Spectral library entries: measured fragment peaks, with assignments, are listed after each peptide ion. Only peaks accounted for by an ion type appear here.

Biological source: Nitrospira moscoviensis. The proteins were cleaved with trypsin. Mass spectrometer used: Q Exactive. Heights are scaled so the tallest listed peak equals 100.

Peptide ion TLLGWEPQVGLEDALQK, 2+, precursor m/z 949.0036
143.117 5 int LG-CO
147.112 9 y1
159.091 38 immonium W
171.112 8 int LG
187.143 64 a2
197.127 4 b2-H2O
198.123 4 int PQ-CO
215.138 66 b2
226.117 29 int PQ
227.174 5 int LL
242.149 6 int LQ
244.107 26 int GW
257.159 6 y2-H2O
258.143 13 y2-NH3
275.169 11 y2
284.196 5 int LLG
288.132 4 int WE-CO
300.153 6 int GLE
310.212 6 b3-H2O
316.130 9 int WE
325.185 17 int PQV
328.223 5 b3
357.189 15 int LGW
367.234 6 b4-H2O
373.148 13 int GWE
382.208 6 int PQVG
385.243 11 b4
388.255 6 y3
459.291 20 y4
470.271 5 int LLGW
486.229 17 int LGWE
495.291 5 int PQVGL
543.327 9 a5
553.310 5 b5-H2O
571.318 7 b5
574.318 28 y5
599.321 21 y11++
624.335 11 int PQVGLE
682.356 7 b6-H2O
685.349 5 y6-H2O
700.363 12 b6
703.361 16 y6
816.445 6 y7
873.461 38 y8
972.529 23 y9
1083.569 6 y10-NH3
1179.633 4 y11-H2O
1180.605 6 y11-NH3
1197.641 100 y11
1308.676 11 y12-H2O
1326.689 12 y12
1569.770 6 y14
ID confidence: near certain, 99%

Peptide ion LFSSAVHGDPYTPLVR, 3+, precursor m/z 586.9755
136.075 7 immonium Y
175.118 27 y1
228.097 21 int SSA-H2O
233.164 66 a2
242.664 5 y4++
246.108 15 int SSA
257.160 5 y2-NH3
261.157 9 b2
310.113 23 int HGD
345.175 4 int SSAV
387.267 3 y3
393.177 3 int FSSA
409.183 4 int VHGD
417.218 10 b4-H2O
467.297 6 y4-NH3
484.322 28 y4
577.799 33 y10++
585.371 7 y5
627.334 5 y11++
706.367 4 y13++
748.438 3 y6
749.881 9 y14++
823.412 3 y15++
823.919 5 y15++ iso1
845.483 100 y7
960.512 8 y8
1017.529 26 y9
1154.594 16 y10
ID confidence: near certain, 99%

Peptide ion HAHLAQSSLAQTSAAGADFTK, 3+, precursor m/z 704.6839
147.111 18 y1
200.103 24 int AQ
209.102 33 b2
248.159 31 y2
251.148 18 int HL
315.128 19 int AGAD
328.150 35 b3-H2O
329.674 57 b6++
364.182 28 b7-H2O++
373.188 24 b7++
395.227 36 y3
407.699 100 b8-H2O++
459.247 38 b4
464.242 52 b9-H2O++
508.766 38 b10++
530.282 47 b5
581.298 17 y5
638.312 65 y6
658.341 22 b6
709.352 64 y7
780.386 28 y8
832.402 26 b8
867.418 49 y9
927.474 24 b9-H2O
968.465 46 y10
1016.517 34 b10
ID confidence: near certain, 99%